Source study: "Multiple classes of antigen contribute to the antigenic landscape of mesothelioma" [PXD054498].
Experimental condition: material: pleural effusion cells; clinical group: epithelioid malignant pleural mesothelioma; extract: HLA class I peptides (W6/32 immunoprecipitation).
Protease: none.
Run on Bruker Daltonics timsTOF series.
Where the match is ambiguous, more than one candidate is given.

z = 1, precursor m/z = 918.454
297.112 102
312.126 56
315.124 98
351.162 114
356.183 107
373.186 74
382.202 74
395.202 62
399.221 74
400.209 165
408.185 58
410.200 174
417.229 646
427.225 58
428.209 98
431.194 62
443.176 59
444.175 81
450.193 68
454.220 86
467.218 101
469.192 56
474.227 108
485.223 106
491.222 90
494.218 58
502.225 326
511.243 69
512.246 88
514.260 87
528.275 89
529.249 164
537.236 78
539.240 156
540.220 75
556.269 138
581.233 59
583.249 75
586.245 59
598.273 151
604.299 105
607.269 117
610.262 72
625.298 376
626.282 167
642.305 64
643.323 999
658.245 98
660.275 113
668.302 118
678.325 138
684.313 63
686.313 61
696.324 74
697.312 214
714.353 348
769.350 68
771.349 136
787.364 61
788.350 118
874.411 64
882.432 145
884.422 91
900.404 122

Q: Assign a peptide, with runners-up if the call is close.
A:
* FGAPEPSTI (confidence 0.99)

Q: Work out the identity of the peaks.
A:
643.32  y6+
417.23  y4+
625.30  y6-H2O+
714.35  y7+
502.23  b5+
900.40  prec-H2O+
668.30  b7-H2O+
474.23  a5+
528.28  y5-H2O+
696.32  y7-H2O+
399.22  y4-H2O+
373.19  b4+
769.35  b8-H2O+
787.36  b8+
686.31  b7+

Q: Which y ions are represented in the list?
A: y4, y6 and y7.

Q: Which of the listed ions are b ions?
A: b4, b5, b7 and b8.